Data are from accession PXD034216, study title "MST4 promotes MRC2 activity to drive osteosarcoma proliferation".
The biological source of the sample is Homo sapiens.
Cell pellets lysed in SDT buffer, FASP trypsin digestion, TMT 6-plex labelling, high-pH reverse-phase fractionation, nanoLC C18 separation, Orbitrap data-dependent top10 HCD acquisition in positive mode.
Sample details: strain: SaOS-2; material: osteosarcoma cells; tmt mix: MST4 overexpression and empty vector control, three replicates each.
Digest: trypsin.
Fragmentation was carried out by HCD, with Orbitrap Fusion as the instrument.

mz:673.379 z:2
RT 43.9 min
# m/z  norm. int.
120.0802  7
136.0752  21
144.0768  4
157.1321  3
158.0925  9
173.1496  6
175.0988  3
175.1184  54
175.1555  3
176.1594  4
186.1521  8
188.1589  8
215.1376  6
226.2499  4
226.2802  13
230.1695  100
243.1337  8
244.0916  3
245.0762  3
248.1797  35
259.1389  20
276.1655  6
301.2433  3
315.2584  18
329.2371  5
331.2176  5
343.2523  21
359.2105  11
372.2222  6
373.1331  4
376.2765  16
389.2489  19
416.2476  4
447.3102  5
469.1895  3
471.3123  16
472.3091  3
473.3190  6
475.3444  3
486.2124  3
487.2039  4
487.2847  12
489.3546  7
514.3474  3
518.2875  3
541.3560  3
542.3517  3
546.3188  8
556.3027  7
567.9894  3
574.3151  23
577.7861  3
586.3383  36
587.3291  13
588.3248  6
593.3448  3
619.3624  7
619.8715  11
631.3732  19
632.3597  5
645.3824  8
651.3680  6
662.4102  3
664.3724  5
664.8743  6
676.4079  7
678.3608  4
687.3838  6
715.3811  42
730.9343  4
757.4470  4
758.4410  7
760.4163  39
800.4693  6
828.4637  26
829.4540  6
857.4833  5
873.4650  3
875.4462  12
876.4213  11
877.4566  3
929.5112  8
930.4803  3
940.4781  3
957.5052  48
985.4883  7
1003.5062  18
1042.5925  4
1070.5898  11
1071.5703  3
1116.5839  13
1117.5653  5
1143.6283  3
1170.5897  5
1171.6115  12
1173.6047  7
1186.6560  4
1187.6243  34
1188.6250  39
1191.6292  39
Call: (tmt)-LQDELELTR, probability 0.99
Modifications: a TMT 6/10/11-plex tag on the N-terminus
Chemical formula: C55[13C]4H101N14[15N]O20
Calculated monoisotopic mass: 1344.7452 Da
Backbone bonds with an ion: 8 of 8
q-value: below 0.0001
From protein: Centrosome-associated protein CEP250 (CEP250, Q9BV73)
Protein positions: 2211-2219
Neutral mass: 1344.743 Da
Order not shown by the fragments: none
Annotation: whole tag at 230.1695; y1 at 175.1184; b6 at 957.5052; b4 at 715.3811; y6 at 760.4163; b3 at 586.3383; b5 at 828.4637; b1 at 343.2523; y2-NH3 at 259.1389; y3 at 389.2489; y5 at 631.3732; a1 at 315.2584; y8 at 1003.5062; b2 at 471.3123; y7 at 875.4462; b7 at 1070.5898; y1-NH3 at 158.0925; a6 at 929.5112; y8-H2O at 985.4883; y2 at 276.1655; a4 at 687.3838; prec-H2O++ 13C at 664.8743; a5 at 800.4693; y3-NH3 at 372.2222; prec-H2O++ at 664.3724; internal-QDE at 373.1331; internal-DELE at 487.2039; a7 at 1042.5925; y4 at 518.2875; b6-NH3 at 940.4781